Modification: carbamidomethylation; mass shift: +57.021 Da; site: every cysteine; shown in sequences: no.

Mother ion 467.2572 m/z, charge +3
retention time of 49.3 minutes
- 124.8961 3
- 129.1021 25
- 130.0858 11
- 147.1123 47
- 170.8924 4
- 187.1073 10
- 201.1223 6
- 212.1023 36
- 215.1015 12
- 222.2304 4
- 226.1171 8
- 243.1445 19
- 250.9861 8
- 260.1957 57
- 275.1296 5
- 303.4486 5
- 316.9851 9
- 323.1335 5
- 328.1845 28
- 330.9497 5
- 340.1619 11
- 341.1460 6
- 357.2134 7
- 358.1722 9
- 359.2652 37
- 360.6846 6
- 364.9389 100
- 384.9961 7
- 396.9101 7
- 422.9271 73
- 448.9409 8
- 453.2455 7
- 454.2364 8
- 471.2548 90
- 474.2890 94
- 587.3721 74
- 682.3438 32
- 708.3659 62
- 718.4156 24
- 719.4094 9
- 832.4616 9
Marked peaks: {"147.1123": "y1", "260.1957": "y2", "359.2652": "y3", "474.2890": "y4", "587.3721": "y5", "718.4156": "y6", "832.4616": "y7", "243.1445": "b2", "358.1722": "b3", "471.2548": "b4", "682.3438": "b6", "129.1021": "y1-H2O", "130.0858": "y1-NH3", "226.1171": "b2-NH3", "340.1619": "b3-H2O", "341.1460": "b3-NH3", "453.2455": "b4-H2O", "454.2364": "b4-NH3", "187.1073": "internal DV-CO", "212.1023": "internal PN", "215.1015": "internal DV", "328.1845": "internal LDV", "357.2134": "internal KDI"}
Assignment: NKDIPNMLDVLK (secure, 99%)
Modifications: none | Precursor error: -3.1 ppm | Share of listed intensity explained: 67% | Cleavages seen: 10 of 11 | Source protein: Mitochondrial fission regulator 2 (MTFR2, Q6P444) | Protein positions: 267-278 | Order not shown by the fragments: N1-K2

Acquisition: The analysed material came from Homo sapiens. Peptides were produced with trypsin as the protease. Fragmentation technique: HCD.